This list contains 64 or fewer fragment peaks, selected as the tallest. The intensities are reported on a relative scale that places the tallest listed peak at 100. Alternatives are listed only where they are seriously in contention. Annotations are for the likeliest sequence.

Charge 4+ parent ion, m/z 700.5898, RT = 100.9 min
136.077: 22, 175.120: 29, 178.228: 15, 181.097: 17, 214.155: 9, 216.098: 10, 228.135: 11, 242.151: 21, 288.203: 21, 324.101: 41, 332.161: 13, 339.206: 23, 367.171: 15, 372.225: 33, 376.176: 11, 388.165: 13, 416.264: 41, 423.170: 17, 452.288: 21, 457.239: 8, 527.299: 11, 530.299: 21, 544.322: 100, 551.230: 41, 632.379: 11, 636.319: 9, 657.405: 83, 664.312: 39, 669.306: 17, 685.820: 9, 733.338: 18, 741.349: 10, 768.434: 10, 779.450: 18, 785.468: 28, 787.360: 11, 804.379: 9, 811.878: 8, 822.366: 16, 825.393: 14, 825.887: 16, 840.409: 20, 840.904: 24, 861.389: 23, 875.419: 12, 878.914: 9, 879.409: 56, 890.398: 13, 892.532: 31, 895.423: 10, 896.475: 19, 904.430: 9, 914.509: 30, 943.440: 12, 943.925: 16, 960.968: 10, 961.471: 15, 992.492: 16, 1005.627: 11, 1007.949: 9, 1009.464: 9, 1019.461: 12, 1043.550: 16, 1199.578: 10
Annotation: 175.120 y1, 288.203 y2, 416.264 y3, 544.322 y4, 657.405 y5, 785.468 y6, 914.509 y7, 840.409 y14++, 904.430 y15++, 960.968 y16++, 324.101 b2, 423.170 b3, 551.230 b4, 664.312 b5, 879.409 b7, 992.492 b8, 527.299 y4-NH3, 768.434 y6-NH3, 895.423 y15-H2O++, 733.338 b6-H2O, 861.389 b7-H2O, 636.319 a5, 214.155 internal QL-CO, 216.098 internal SQ, 228.135 internal VQ, 242.151 internal QL, 388.165 internal C[Carbamidomethyl]VQ, 457.239 internal QLSQ, 136.077 imm(Y), 840.904 y14++ M+1, 961.471 y16++ M+1
Best match: YC[Carbamidomethyl]VQLSQIQAQISALEEQLQQIR, carrying an iron(III) ion in place of three protons (+52.911 Da) at an undetermined site (high, 90%)
Protein: Keratin, type I cytoskeletal 10 (KRT10, P13645) | Protein positions: 400-422 | Observed mass: 2798.330 Da

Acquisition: The sample derives from Mus musculus. Sample details: strain: MIN6; material: small extracellular vesicles from beta cells. Proteolysis: trypsin. Spectra were acquired by HCD fragmentation; the instrument was Orbitrap Fusion Lumos.